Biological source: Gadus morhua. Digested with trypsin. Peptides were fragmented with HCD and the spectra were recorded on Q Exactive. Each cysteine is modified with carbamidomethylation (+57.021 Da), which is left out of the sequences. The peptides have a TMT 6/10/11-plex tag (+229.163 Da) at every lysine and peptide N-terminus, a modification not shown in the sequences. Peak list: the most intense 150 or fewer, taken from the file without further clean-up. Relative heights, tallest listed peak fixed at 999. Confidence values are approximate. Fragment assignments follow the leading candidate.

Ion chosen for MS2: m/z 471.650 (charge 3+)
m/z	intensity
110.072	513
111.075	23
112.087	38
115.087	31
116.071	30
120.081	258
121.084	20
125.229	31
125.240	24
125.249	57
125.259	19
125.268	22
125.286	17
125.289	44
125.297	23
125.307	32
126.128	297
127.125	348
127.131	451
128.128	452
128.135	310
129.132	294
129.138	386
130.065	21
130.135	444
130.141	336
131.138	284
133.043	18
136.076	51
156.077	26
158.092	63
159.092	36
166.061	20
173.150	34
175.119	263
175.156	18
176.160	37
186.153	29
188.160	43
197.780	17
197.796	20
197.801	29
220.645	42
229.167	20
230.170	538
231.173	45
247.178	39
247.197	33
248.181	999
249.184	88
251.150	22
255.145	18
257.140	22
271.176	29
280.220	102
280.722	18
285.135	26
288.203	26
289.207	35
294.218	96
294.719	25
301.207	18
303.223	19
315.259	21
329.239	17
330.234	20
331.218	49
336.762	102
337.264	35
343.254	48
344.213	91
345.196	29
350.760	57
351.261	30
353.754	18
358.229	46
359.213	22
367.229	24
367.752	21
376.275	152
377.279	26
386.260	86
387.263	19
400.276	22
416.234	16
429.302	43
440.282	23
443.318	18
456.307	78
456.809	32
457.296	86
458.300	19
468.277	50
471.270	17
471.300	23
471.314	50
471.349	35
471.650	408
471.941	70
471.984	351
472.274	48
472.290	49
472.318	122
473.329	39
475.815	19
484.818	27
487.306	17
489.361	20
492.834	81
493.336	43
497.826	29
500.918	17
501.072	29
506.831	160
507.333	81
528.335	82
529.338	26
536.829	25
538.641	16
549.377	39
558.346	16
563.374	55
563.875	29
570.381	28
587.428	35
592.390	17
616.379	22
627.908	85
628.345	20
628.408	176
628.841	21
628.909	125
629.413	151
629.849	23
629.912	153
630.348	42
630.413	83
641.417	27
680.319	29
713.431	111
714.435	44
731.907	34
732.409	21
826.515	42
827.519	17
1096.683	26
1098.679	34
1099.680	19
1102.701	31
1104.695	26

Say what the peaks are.
175.119 y_1, 288.203 y_2, 616.379 y_5, 713.431 y_6, 826.515 y_7, 587.428 b_1, 294.218 b_1++, 350.760 b_2++, 456.307 b_4++, 506.831 b_5++, 563.374 b_6++, 158.092 y_1-NH3, 271.176 y_2-NH3, 497.826 b_5-H2O++, 471.650 prec+++, 112.087 R-NH3 immonium, 230.170 intact tag, 126.128 reporter, 127.125 reporter, 127.131 reporter, 128.128 reporter, 128.135 reporter, 129.132 reporter, 129.138 reporter, 130.135 reporter, 130.141 reporter, 131.138 reporter, 231.173 intact tag M+1, 294.719 b_1++ M+1, 351.261 b_2++ M+1, 456.809 b_4++ M+1, 471.984 prec+++ M+1, 472.318 prec+++ M+2, 507.333 b_5++ M+1, 563.875 b_6++ M+1, 714.435 y_6 M+1, 827.519 y_7 M+1

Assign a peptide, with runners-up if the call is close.
KLPNTLLR
Confidence in the match: 0.99
Next best: none found

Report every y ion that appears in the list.
y1, y2, y5, y6 and y7.

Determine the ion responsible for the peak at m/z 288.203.
Ion: y_2. m/z: 288.203. Corresponds to the last 2 residues (LR), charge 1+.